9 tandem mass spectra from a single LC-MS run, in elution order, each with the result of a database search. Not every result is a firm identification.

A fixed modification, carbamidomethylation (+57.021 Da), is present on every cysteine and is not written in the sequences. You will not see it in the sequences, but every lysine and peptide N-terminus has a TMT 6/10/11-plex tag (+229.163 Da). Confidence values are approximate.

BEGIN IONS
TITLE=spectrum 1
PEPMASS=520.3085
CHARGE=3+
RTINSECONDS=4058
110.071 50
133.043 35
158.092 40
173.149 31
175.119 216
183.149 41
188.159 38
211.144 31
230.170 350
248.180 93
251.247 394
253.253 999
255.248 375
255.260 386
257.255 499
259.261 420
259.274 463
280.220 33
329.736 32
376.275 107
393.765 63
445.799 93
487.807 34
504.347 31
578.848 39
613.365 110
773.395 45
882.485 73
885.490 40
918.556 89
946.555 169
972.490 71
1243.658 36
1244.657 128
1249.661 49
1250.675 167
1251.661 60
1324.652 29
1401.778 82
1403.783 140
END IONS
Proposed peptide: KAQCPIVER
Posterior probability: 90%
Precursor neutral mass: 1557.904 Da; Order not shown by the fragments: P5-I6, V7-E8
Ion assignments: 175.119 [y1], 613.365 [y5], 773.395 [y6], 972.490 [y8], 329.736 [b2^2], 393.765 [b3^2], 946.555 [b4], 578.848 [b6^2], 158.092 [y1-NH3], 918.556 [a4], 133.043 [Imm-C(cam)], 230.170 [whole tag]

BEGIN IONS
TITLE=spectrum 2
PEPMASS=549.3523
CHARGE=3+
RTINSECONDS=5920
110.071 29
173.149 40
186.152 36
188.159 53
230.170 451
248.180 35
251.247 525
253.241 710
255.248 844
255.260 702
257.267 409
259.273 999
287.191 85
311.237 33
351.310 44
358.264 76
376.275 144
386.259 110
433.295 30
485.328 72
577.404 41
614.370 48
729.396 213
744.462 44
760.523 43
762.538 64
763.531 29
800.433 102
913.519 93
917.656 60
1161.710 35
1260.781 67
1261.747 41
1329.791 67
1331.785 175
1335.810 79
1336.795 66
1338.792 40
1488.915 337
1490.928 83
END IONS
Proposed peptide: GVVEDALKK
Posterior probability: 99%
Precursor neutral mass: 1645.035 Da; Order not shown by the fragments: none
Ion assignments: 376.275 [y1], 917.656 [y4], 1260.781 [y7], 287.191 [b1], 386.259 [b2], 485.328 [b3], 614.370 [b4], 729.396 [b5], 800.433 [b6], 913.519 [b7], 358.264 [a2], 230.170 [whole tag]

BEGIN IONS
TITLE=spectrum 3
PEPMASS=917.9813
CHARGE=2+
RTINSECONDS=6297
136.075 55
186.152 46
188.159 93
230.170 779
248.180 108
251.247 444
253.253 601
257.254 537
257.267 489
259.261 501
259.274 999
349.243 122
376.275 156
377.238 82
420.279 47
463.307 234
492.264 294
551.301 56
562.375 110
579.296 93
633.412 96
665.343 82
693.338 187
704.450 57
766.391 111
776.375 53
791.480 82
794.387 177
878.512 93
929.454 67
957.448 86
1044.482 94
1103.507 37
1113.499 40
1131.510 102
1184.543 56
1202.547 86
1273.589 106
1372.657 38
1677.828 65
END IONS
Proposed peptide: FDSNTYSSAAVSK
Posterior probability: 99%
Precursor neutral mass: 1833.948 Da; Order not shown by the fragments: none
Ion assignments: 376.275 [y1], 463.307 [y2], 562.375 [y3], 633.412 [y4], 704.450 [y5], 791.480 [y6], 878.512 [y7], 377.238 [b1], 492.264 [b2], 579.296 [b3], 693.338 [b4], 794.387 [b5], 957.448 [b6], 1044.482 [b7], 1131.510 [b8], 1202.547 [b9], 1273.589 [b10], 1372.657 [b11], 776.375 [b5-H2O], 1113.499 [b8-H2O], 1184.543 [b9-H2O], 349.243 [a1], 551.301 [a3], 665.343 [a4], 766.391 [a5], 929.454 [a6], 136.075 [Imm-Y], 230.170 [whole tag]

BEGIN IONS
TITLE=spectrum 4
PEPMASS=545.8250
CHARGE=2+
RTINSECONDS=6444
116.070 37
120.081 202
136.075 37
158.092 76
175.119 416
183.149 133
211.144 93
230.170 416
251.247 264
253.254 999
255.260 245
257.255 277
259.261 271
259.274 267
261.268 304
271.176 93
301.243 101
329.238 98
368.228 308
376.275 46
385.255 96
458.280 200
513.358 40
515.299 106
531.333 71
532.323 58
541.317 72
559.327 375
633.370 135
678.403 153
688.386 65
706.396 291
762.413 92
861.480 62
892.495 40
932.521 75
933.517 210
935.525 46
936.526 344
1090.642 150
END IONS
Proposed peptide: VETFPLR
Posterior probability: 99%
Precursor neutral mass: 1089.635 Da; Order not shown by the fragments: P5-L6
Ion assignments: 175.119 [y1], 385.255 [y3], 532.323 [y4], 633.370 [y5], 762.413 [y6], 329.238 [b1], 458.280 [b2], 559.327 [b3], 706.396 [b4], 158.092 [y1-NH3], 271.176 [y2-NH3], 368.228 [y3-NH3], 515.299 [y4-NH3], 541.317 [b3-H2O], 688.386 [b4-H2O], 301.243 [a1], 531.333 [a3], 678.403 [a4], 1090.642 [precursor], 120.081 [Imm-F], 230.170 [whole tag]

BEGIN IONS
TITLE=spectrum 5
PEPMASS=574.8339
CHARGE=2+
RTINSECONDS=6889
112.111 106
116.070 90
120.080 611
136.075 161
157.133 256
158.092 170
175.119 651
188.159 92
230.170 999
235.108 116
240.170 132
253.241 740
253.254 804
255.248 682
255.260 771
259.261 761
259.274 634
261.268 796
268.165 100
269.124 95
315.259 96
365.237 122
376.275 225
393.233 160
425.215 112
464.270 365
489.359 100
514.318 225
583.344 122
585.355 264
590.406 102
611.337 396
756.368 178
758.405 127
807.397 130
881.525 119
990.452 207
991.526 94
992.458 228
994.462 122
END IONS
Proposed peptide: GINAIFER
Posterior probability: 90%
Precursor neutral mass: 1147.653 Da; Order not shown by the fragments: G1-N3, I5-E7
Ion assignments: 175.119 [y1], 514.318 [b3], 585.355 [b4], 158.092 [y1-NH3], 120.080 [Imm-F], 230.170 [whole tag]

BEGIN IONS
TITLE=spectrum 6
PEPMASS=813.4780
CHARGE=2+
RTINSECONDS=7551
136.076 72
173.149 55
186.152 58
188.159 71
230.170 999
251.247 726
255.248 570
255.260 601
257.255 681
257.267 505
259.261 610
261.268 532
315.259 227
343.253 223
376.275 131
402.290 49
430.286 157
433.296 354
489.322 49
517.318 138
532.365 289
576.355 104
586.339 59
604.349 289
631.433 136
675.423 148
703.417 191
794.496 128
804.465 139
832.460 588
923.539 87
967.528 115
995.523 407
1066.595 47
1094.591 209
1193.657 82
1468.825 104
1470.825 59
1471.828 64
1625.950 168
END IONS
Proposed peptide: LSSSVEYVVGK
Posterior probability: 99%
Precursor neutral mass: 1624.941 Da; Order not shown by the fragments: none
Ion assignments: 376.275 [y1], 433.296 [y2], 532.365 [y3], 631.433 [y4], 794.496 [y5], 923.539 [y6], 343.253 [b1], 430.286 [b2], 517.318 [b3], 604.349 [b4], 703.417 [b5], 832.460 [b6], 995.523 [b7], 1094.591 [b8], 1193.657 [b9], 586.339 [b4-H2O], 315.259 [a1], 402.290 [a2], 489.322 [a3], 576.355 [a4], 675.423 [a5], 967.528 [a7], 1066.595 [a8], 804.465 [precursor-H2O^2], 1625.950 [precursor], 136.076 [Imm-Y], 230.170 [whole tag]

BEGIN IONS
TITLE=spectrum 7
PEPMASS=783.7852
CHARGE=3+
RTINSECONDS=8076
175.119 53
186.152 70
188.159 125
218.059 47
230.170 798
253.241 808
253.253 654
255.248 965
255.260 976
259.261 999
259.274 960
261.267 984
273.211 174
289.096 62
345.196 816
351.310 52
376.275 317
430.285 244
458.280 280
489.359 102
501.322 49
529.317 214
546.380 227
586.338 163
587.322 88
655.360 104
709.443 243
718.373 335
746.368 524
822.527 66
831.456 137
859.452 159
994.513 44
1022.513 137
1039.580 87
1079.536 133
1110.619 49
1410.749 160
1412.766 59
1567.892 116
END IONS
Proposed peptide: DLEISSLKDEVANTK
Posterior probability: 90%
Precursor neutral mass: 2348.334 Da; Order not shown by the fragments: I4-T14
Ion assignments: 376.275 [y1], 345.196 [b1], 458.280 [b2], 587.322 [b3], 430.285 [a2], 230.170 [whole tag]
Probably co-isolated: DLAGCIYGLK (2+), giving 489.359 [y2], 529.317 [b3], 546.380 [y3], 586.338 [b4], 709.443 [y4], 746.368 [b5], 822.527 [y5], 859.452 [b6], 1022.513 [b7], 1039.580 [y7], 1079.536 [b8], 1110.619 [y8]

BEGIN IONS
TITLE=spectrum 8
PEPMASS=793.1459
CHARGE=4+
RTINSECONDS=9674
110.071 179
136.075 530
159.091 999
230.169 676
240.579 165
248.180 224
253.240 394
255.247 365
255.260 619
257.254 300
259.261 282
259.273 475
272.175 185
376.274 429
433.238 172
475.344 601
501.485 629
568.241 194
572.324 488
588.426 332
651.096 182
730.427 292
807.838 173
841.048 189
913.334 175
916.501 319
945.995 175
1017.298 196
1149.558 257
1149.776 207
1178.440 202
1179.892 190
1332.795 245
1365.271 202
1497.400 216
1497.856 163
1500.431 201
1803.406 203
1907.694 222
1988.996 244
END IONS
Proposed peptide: NLDHGVLCIGYGTDDSGNDYWLVK
Posterior probability: 60%
Alternatives: another sequence or form, probability 40%
Precursor neutral mass: 3168.554 Da
Ion assignments: 376.274 [y1], 475.344 [y2], 588.426 [y3], 572.324 [b3], 433.238 [b6^2], 110.071 [Imm-H], 136.075 [Imm-Y], 159.091 [Imm-W], 230.169 [whole tag]

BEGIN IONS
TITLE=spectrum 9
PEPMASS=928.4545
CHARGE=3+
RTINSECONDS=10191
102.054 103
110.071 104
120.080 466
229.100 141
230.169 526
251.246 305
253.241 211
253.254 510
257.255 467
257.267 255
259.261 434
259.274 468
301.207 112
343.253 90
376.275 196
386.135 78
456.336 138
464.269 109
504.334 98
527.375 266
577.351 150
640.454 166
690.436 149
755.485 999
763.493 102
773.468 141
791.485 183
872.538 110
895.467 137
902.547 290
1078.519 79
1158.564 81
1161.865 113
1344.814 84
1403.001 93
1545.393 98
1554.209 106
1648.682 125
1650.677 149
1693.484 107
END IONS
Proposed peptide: LLALDFPHPETFNSEDENYFR
Posterior probability: 90%
Precursor neutral mass: 2782.342 Da; Order not shown by the fragments: P7-R21
Ion assignments: 343.253 [b1], 456.336 [b2], 527.375 [b3], 640.454 [b4], 755.485 [b5], 902.547 [b6], 102.054 [Imm-E], 110.071 [Imm-H], 120.080 [Imm-F], 230.169 [whole tag]

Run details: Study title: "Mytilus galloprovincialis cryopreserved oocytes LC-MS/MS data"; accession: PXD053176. organism=Mytilus galloprovincialis. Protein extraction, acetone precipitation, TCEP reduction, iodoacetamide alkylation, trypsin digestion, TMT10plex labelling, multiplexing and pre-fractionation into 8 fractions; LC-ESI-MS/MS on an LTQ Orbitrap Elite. Sample conditions: material: oocytes; multiplexed conditions: seawater control, DMSO 1.5 M, ethylene glycol 1.5 M, each cryoprotectant with flash freezing or monitored slow freezing; fraction: 5. The proteins underwent trypsin digestion. Measurements were performed with LTQ Orbitrap Elite as the instrument.